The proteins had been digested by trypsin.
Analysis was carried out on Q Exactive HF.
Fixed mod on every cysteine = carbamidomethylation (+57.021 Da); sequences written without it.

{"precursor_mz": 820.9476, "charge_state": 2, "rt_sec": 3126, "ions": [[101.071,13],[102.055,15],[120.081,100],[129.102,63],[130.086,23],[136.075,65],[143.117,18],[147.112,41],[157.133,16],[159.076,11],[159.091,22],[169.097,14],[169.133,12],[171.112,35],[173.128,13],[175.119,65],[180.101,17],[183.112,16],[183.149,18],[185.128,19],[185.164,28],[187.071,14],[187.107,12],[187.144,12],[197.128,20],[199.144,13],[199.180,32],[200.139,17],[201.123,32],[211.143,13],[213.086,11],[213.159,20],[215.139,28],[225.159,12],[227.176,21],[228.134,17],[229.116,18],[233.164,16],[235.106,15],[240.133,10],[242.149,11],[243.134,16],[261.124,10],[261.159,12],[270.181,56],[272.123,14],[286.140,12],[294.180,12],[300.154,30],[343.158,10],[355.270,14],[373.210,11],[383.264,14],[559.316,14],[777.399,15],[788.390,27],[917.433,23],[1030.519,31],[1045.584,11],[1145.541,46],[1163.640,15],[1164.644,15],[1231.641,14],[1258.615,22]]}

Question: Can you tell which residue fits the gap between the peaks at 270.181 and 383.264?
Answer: The peaks are 113.083 apart, matching leucine or isoleucine (L/I) with residue mass 113.084.

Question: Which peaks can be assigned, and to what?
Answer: y1 +R 175.119, y5 559.316, y8 +GGD 788.390, y9 +E 917.433, y10 +L 1030.519, y11 +D 1145.541, y12 +I 1258.615, b2 +IG 171.112, b3 +V 270.181, b4 +L 383.264, a2 143.117, a4 355.270, int LEG 300.154, E immonium 102.055

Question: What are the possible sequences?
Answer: IGVLIDLEGGDEALAR - secure

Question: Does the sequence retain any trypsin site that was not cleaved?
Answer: No.